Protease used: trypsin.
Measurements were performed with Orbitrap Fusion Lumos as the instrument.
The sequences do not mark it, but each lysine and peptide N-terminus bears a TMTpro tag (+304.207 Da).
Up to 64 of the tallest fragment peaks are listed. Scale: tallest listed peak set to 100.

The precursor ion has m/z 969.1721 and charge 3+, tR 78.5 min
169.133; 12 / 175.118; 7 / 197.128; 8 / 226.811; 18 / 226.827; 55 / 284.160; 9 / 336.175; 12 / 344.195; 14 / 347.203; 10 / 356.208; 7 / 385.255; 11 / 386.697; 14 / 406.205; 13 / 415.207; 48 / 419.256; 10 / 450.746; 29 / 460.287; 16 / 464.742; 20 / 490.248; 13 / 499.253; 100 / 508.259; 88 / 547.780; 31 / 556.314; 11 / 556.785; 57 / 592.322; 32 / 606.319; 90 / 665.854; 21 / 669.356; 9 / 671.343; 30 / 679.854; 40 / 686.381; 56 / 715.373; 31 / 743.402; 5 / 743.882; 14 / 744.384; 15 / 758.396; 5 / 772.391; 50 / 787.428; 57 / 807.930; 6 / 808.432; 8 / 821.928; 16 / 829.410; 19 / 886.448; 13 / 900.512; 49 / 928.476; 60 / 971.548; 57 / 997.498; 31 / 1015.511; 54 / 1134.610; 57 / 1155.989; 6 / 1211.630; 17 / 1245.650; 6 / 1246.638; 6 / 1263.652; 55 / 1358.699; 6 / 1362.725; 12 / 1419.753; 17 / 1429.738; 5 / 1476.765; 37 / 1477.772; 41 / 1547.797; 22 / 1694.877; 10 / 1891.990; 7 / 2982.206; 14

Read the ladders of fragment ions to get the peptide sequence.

Precursor neutral mass is 2904.494 Da (m/z 969.1721, charge state 3+).

Beginning at water plus a proton (19.018), read the y ions from the C-terminus:
y1 175.118: +156.100 = R
y3 347.203: +172.085 = possibly A + T
y4 460.287: +113.084 = L/I
y6 686.381: +226.094 = possibly E + P
y7 787.428: +101.047 = T
y8 900.512: +113.084 = L/I
y9 971.548: +71.036 = A
y10 1134.610: +163.062 = Y
y11 1263.652: +129.042 = E
y12 1362.725: +99.073 = V
y13 1419.753: +57.028 = G
y14 1476.765: +57.012 = G
y15 1547.797: +71.032 = A
y16 1694.877: +147.080 = F
Going from the last y ion to the whole peptide (MH+): 1210.62 = a gap, left open

b series read N-terminus first; origin at a proton (1.007):
b1 419.256: +418.249 = N with the terminal +304.21
b2 556.314: +137.058 = H
b3 671.343: +115.029 = D
b4 772.391: +101.048 = T
b5 829.410: +57.019 = G
b6 928.476: +99.066 = V
b7 1015.511: +87.035 = S
b9 1211.630: +196.119 = possibly P + V
b10 1358.699: +147.069 = F
b11 1429.738: +71.039 = A

These singly charged ions give only part of the sequence: NHDTGVS<gap 196.119>FAGGVEYALT<gap 226.094>L<gap 172.085>R. Any L could be I.

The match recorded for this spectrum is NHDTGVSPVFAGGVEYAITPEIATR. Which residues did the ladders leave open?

Gap 196.119 -> PV (196.121)
Gap 226.094 -> PE (226.095)
Gap 172.085 -> AT (172.085)
Total: 2904.494 Da calculated, 2904.494 Da from the precursor.

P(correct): 0.99
Matched peaks: 169.13 int. PV-28 | 175.12 y1 | 197.13 int. PV | 284.16 int. VSP | 336.18 b3^2 | 344.20 int. PVF | 347.20 y3 | 386.70 b4^2 | 406.21 b5-18^2 | 415.21 b5^2 | 419.26 b1 | 460.29 y4 | 464.74 b6^2 | 499.25 b7-18^2 | 508.26 b7^2 | 547.78 b8-18^2 | 556.31 b2 | 556.79 b8^2 | 606.32 b9^2 | 669.36 y6-17 | 671.34 b3 | 679.85 b10^2 | 686.38 y6 | 715.37 b11^2 | 743.88 b12^2 | 744.38 b12^2+i | 772.39 b4 | 787.43 y7 | 821.93 b14^2 | 829.41 b5 | 886.45 b15^2 | 900.51 y8 | 928.48 b6 | 971.55 y9 | 997.50 b7-18 | 1015.51 b7 | 1134.61 y10 | 1211.63 b9 | 1245.65 y11-18 | 1246.64 y11-17 | 1263.65 y11 | 1358.70 b10 | 1362.73 y12 | 1419.75 y13 | 1429.74 b11 | 1476.77 y14 | 1477.77 y14+i | 1547.80 y15 | 1694.88 y16